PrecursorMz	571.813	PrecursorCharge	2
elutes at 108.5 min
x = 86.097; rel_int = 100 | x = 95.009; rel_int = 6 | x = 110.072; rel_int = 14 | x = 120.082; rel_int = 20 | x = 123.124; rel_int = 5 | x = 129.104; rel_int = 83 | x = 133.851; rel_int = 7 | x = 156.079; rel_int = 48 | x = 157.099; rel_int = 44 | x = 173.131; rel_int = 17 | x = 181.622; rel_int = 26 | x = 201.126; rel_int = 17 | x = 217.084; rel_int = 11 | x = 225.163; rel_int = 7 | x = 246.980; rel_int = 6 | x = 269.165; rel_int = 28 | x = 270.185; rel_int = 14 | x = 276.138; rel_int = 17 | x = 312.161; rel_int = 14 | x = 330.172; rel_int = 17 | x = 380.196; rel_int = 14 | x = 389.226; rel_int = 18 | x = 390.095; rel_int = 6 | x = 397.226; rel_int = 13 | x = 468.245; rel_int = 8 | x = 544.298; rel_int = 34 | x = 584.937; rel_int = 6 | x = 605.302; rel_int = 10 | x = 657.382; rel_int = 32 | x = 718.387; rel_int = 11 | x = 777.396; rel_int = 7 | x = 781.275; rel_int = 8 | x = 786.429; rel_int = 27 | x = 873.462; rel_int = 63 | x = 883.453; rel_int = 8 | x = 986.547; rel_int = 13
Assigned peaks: y1 +H = 156.079, y2 +L = 269.165, y3 +Q = 397.226, y4 +F = 544.298, y5 +L = 657.382, y6 +E = 786.429, y7 +S = 873.462, y8 +L = 986.547, b2 +GV = 157.099, b3 +L = 270.185, y3-NH3 = 380.196, a2 = 129.104, internal LS-CO = 173.131, internal LS = 201.126, internal SE = 217.084, internal FQ = 276.138, internal LSE-H2O = 312.161, internal LSE = 330.172, internal LFQ = 389.226, immonium L/I = 86.097, immonium H = 110.072, immonium F = 120.082
Hits:
* GVLSELFQLH: near certain, 99%
PTMs: none
Elemental formula: C53H83N13O15
Calculated monoisotopic mass: 1141.6132 Da
Intensity explained: 84%
Cleavages seen: 8 of 9
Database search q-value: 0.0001
Organism: Arabidopsis thaliana
Observed mass: 1141.611 Da
Specificity: one end was not made by the enzyme

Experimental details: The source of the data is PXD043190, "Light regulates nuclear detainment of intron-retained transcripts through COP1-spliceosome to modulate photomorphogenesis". Sample organism: Arabidopsis thaliana. Conditions of this sample: genotype: DCS1 overexpression (YFP tag); treatment: immunoprecipitation bait DCS1 (YFP tag). The proteins underwent trypsin digestion. MS instrument: Orbitrap Fusion | fragmentation: HCD.